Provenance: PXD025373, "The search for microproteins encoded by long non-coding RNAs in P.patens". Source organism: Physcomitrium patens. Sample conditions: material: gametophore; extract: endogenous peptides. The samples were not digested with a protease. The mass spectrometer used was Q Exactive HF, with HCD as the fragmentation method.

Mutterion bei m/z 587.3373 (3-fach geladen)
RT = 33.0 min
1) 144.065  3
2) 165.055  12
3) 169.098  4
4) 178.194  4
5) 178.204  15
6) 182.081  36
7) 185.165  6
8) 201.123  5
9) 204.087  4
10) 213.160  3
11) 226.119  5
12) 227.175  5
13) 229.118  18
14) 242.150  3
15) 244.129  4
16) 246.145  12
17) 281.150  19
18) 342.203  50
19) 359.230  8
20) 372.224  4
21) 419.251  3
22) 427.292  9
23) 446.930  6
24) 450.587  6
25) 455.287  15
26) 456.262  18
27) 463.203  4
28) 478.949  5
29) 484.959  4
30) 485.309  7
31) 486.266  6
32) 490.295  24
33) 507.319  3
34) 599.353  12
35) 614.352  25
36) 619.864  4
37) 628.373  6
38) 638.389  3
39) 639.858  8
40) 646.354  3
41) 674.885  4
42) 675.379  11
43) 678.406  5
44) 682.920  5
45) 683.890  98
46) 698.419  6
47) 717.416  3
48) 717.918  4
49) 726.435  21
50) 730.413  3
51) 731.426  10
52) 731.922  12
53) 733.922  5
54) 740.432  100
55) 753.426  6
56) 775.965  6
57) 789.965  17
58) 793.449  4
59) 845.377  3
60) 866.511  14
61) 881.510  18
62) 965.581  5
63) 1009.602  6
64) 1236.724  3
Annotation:
- y1 +Y, 182.081
- y2 +V, 281.150
- b2 +DK, 244.129
- b3 +K, 372.224
- b4 +L, 485.309
- b5 +E, 614.352
- b8 +PAV, 881.510
- b9 +K, 1009.602
- b12^2 +TGA, 619.864
- b13^2 +Q, 683.890
- b14^2 +I, 740.432
- b15^2 +V, 789.965
- b2-H2O, 226.119
- b13-H2O^2, 674.885
- b13-NH3^2, 675.379
- b14-H2O^2, 731.426
- b14-NH3^2, 731.922
- int PA, 169.098
- int IV-CO, 185.165
- int IV, 213.160
- int QI, 242.150
Assignment: DKKLEPAVKTGAQIVY
Estimated probability: 0.99
Other contenders: n/a
Calculated mass: 1758.9880 Da | Mass error: +1.2 ppm | Share of listed intensity explained: 52% | Organism: Physcomitrium patens